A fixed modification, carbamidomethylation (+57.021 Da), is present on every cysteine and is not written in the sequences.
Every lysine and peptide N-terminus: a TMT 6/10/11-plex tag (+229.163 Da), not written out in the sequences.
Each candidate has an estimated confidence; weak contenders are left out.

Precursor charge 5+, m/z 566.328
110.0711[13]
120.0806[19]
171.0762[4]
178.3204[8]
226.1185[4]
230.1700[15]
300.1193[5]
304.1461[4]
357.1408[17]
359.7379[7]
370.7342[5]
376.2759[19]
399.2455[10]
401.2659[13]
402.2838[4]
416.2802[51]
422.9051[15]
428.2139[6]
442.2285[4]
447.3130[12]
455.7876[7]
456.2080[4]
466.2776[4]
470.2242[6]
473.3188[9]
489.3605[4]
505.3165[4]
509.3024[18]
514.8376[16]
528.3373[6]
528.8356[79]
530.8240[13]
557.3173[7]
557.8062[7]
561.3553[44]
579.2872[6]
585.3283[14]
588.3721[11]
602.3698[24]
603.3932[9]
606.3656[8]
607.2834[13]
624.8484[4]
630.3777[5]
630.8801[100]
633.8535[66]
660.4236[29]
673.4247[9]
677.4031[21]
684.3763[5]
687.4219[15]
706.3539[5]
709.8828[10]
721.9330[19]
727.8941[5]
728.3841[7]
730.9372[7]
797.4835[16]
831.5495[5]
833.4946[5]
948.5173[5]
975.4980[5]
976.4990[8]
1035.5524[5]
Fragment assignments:
immonium H	110.0711
immonium F	120.0806
internal PQ	226.1185
whole tag	230.1700
internal PGSD	357.1408
b2++	359.7379
y1	376.2759
y5++	399.2455
b3++	416.2802
y10+++	422.9051
y2	447.3130
y6++	455.7876
internal PGSDL	470.2242
b5++	528.8356
y3	561.3553
y9++	585.3283
b6++	602.3698
internal PGSDLH	607.2834
y10-H2O++	624.8484
b7++	630.8801
y10++	633.8535
y4	660.4236
y11++	684.3763
b8++	687.4219
b9-H2O++	721.9330
y12++	727.8941
b9++	730.9372
y5	797.4835
b3	831.5495
Match: MKLPQFGISTPGSDLHVNAK (prob. 0.99)
Modified residues: only the fixed ones
Intensity explained: 71%
Backbone bonds with an ion: 15 of 19
Source protein: Neuroblast differentiation-associated protein AHNAK (AHNAK, Q09666)
Precursor neutral mass: 2826.604 Da
Stretches of unproven order: M1-K2, P4-Q5, G12-D14

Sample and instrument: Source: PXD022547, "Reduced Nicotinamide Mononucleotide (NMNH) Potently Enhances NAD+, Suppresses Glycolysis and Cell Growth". The sample was taken from Homo sapiens. Conditions of this sample: material: cultured cells. Digestion enzyme: trypsin. Fragment spectra were generated by HCD and measured on Orbitrap Fusion Lumos.